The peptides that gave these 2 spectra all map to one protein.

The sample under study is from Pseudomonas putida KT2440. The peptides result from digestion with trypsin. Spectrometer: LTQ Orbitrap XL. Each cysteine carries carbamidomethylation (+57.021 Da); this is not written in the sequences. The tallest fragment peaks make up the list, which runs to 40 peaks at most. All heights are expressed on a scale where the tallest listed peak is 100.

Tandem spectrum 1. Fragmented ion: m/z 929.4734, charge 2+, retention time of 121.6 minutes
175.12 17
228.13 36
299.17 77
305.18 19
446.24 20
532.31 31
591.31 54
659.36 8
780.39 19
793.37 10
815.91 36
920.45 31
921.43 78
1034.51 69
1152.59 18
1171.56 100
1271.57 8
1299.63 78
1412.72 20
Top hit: VQAFIQHLQSDTSVER, secure
Interpreted peaks: 175.12: y1+, 228.13: b2+, 299.17: b3+, 446.24: b4+, 591.31: y5+, 780.39: y13++, 793.37: y7+, 815.91: y14++, 921.43: y8+, 1034.51: y9+, 1171.56: y10+, 1299.63: y11+, 1412.72: y12+

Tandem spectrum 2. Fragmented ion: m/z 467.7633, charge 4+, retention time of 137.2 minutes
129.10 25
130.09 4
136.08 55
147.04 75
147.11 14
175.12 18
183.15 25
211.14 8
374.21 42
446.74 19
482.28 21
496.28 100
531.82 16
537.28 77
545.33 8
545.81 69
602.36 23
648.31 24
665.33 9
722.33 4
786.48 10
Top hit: KMRHPLEVVLQYAQR, secure
Interpreted peaks: 136.08: imm. Y, 175.12: y1+, 183.15: PL-CO internal, 211.14: PL internal, 374.21: y3+, 446.74: b7++, 496.28: b8++, 537.28: y4+, 545.81: b9++, 602.36: b10++, 648.31: y5-NH3+, 665.33: y5+

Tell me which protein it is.
D-2-hydroxyglutarate dehydrogenase (ydiJ, Q88EH0).

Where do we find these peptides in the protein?
VQAFIQHLQSDTSVER (363-378), KMRHPLEVVLQYAQR (992-1006).

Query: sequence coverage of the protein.
Coverage: 31 of 1006 residues, 3%.